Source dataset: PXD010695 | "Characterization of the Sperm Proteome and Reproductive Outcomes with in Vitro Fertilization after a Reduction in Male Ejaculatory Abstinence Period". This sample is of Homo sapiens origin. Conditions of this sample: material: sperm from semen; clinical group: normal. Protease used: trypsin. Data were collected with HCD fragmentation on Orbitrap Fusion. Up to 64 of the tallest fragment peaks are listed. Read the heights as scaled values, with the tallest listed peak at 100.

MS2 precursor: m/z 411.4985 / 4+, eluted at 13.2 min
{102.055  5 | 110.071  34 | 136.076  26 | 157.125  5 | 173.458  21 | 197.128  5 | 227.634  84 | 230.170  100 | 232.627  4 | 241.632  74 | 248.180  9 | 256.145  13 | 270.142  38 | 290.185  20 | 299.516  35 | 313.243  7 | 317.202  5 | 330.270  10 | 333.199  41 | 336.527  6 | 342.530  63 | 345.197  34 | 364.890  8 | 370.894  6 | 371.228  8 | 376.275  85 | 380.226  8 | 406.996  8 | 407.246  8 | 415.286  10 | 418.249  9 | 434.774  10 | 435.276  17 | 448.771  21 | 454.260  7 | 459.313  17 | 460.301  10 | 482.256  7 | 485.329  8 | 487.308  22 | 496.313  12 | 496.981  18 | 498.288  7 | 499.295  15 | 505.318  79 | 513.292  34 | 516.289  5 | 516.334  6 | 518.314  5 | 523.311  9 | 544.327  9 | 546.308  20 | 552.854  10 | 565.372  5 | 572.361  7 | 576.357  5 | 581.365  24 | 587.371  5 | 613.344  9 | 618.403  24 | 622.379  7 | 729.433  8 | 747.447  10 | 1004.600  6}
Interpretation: [+229.1629]-DHGK[+229.1629]ELEK[+229.1629] (0.99)
Formula: C64[13C]12H126N15[15N]3O21
Theoretical neutral mass: 1641.9659 Da
Backbone bonds with an ion: 7 of 7
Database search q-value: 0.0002
Species: Homo sapiens
Measured neutral mass: 1641.965 Da
Peak annotations: whole tag (230.170), y1 (376.275), y2 (505.318), b2²⁺ (241.632), b5³⁺ (342.530), b3²⁺ (270.142), b4³⁺ (299.516), b5²⁺ (513.292), b1 (345.197), imm. H (110.071), y3 (618.403), y6²⁺ (581.365), y2-H2O (487.308), b4²⁺ (448.771), y4 (747.447), internal GK[+229.1629] (415.286), y5²⁺ (552.854), internal GK[+229.1629]E (544.327), y4-H2O (729.433), prec-NH3⁴⁺ (407.246), prec-H2O⁴⁺ (406.996), b6³⁺ (380.226), y6-H2O²⁺ (572.361), b2 (482.256), a2 (454.260), a1 (317.202), imm. E (102.055), b2-H2O²⁺ (232.627)